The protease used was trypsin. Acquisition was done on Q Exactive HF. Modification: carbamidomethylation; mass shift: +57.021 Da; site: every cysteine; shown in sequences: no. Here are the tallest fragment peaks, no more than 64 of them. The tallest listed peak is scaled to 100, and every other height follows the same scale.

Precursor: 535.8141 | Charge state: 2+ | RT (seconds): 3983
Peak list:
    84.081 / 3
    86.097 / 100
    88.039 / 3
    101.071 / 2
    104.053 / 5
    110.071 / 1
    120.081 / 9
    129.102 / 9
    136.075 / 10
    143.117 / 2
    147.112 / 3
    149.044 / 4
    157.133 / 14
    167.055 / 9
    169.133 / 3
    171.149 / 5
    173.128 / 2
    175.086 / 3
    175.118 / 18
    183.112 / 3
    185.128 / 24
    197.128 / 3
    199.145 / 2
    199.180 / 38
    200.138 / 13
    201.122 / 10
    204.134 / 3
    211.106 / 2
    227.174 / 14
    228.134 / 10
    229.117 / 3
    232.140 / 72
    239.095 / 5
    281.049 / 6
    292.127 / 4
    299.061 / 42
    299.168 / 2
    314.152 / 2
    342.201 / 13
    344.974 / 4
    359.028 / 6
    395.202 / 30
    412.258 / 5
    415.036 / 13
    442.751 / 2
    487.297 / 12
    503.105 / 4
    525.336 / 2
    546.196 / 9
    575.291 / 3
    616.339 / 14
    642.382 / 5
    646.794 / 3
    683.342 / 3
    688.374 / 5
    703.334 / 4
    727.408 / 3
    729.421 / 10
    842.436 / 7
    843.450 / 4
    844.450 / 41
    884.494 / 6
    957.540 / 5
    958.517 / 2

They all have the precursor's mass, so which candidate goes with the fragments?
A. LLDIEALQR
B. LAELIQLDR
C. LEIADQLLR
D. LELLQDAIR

Choice A, LLDIEALQR. Ion matches (b and y): 8 for A, 3 for B, 2 for C and 2 for D.

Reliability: 0.99
Peaks accounted for: 86.097 [Imm-L/I] | 88.039 [Imm-D] | 101.071 [Imm-Q] | 175.118 [y1] | 199.180 [a2] | 227.174 [b2] | 342.201 [b3] | 487.297 [y4] | 616.339 [y5] | 729.421 [y6] | 844.450 [y7] | 957.540 [y8]